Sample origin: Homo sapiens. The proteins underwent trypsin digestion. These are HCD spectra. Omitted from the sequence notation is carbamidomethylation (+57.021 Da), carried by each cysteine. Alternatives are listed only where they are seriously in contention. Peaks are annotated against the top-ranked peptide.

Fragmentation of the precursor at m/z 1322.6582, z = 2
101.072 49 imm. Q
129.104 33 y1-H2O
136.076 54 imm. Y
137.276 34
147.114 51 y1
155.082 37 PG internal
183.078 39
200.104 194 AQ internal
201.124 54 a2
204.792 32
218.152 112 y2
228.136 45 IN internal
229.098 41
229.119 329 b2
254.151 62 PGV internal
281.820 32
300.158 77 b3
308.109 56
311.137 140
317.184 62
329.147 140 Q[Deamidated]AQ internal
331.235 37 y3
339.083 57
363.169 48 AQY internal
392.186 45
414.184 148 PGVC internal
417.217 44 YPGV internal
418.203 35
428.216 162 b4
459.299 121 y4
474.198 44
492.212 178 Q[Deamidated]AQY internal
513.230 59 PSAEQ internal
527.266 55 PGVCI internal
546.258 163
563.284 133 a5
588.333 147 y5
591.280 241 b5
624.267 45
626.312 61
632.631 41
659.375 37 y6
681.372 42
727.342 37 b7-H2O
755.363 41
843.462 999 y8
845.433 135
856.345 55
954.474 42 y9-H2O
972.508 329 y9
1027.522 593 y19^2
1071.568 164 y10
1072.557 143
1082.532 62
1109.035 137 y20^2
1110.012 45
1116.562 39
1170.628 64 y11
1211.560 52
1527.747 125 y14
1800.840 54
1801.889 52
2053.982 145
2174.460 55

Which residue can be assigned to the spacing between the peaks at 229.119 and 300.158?
Between the peaks lies a gap of 71.039, matching alanine (A), for which the residue mass is 71.037.

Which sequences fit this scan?
VQ[Deamidated]AQYPGVCINNEVVEPSAEQIAK
Confidence in the match: 95%
Not ruled out: none in contention

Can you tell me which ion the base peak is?
m/z 843.462 is labelled y8, which refers to the last 8 residues (PSAEQIAK), charge 1+.

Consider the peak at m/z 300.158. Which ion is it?
m/z 300.158 is b3: the first 3 residues (VQA), charge 1+.

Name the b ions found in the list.
b2, b3, b4 and b5.

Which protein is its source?
Histamine N-methyltransferase (HNMT, P50135), residues 74 to 97.